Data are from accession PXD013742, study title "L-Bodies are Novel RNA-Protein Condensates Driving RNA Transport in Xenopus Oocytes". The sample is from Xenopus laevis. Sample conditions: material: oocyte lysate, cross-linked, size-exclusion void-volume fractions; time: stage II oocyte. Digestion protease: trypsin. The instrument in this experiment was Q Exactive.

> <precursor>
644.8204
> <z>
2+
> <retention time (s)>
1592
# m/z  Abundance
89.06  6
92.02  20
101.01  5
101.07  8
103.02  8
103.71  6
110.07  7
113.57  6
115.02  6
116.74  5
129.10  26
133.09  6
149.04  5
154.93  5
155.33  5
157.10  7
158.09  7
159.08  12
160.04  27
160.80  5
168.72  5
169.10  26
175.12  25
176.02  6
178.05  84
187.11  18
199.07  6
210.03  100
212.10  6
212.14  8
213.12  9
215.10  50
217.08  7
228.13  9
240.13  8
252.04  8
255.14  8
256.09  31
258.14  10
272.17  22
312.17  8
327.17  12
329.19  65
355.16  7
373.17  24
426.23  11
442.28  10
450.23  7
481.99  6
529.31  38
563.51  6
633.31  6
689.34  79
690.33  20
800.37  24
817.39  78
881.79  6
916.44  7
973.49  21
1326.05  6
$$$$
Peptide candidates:
1) VDTGVQC[+57.0215]SLGPR - firm, 99%
Elemental formula: C52H89N17O19S | Calculated mass: 1287.6241 Da | Precursor mass error: +1.6 ppm | Intensity explained: 54% | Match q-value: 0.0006 | Observed mass: 1287.626 Da
Matched peaks:
101.07: imm Q
129.10: internal GV-CO
157.10: internal GV
158.09: y1-NH3
159.08: internal TG
175.12: y1
187.11: a2
199.07: internal DT-H2O
215.10: b2
217.08: internal DT
228.13: internal VQ
240.13: internal TGV-H2O
255.14: y2-NH3
258.14: internal TGV
272.17: y2
312.17: y3-NH3
329.19: y3
355.16: b4-H2O
373.17: b4
442.28: y4
450.23: y8-NH3^2
529.31: y5
689.34: y6
800.37: y7-NH3
817.39: y7
973.49: y9